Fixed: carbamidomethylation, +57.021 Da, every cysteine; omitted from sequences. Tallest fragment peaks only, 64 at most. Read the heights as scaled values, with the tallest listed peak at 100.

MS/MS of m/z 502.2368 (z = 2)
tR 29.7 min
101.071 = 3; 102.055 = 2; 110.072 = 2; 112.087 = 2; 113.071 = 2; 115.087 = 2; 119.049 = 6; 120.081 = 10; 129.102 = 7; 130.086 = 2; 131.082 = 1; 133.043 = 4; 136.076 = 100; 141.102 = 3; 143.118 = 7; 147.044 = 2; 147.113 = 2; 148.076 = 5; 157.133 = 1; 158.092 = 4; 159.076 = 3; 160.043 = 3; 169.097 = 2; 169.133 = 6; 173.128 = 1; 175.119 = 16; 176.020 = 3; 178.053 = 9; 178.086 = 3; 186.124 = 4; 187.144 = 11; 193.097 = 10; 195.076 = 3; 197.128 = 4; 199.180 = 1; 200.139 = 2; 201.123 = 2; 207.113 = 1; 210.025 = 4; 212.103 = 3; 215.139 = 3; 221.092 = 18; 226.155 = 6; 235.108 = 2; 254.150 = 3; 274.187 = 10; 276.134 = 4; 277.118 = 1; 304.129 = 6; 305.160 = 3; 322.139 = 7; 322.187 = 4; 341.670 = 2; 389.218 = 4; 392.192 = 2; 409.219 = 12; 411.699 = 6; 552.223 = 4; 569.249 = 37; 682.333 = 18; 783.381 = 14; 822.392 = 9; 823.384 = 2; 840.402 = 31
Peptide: YGTLCSFR
How sure: 99%
Precursor mass error: -0.3 ppm | Share of listed intensity explained: 73% | Backbone bonds with an ion: 7 of 7 | Stretches of unproven order: none
Ion assignments: immonium R-NH3 112.087, immonium F 120.081, internal-GT-CO 131.082, immonium C(cam) 133.043, immonium Y 136.076, y1-NH3 158.092, internal-GT 159.076, y1 175.119, internal-TL-CO 187.144, a2 193.097, internal-TL-H2O 197.128, internal-SF-CO 207.113, internal-TL 215.139, b2 221.092, internal-SF 235.108, b3-H2O 304.129, y2-NH3 305.160, b3 322.139, y2 322.187, y5^2 341.670, y6^2 392.192, y3 409.219, y7-H2O^2 411.699, y4-NH3 552.223, y4 569.249, y5 682.333, y6 783.381, y7-H2O 822.392, y7 840.402

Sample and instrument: Source organism: Macrostomum lignano. Experimental condition: strain: DV1; material: adhesive footprints. Digest: trypsin. Spectra were recorded on Q Exactive using HCD fragmentation.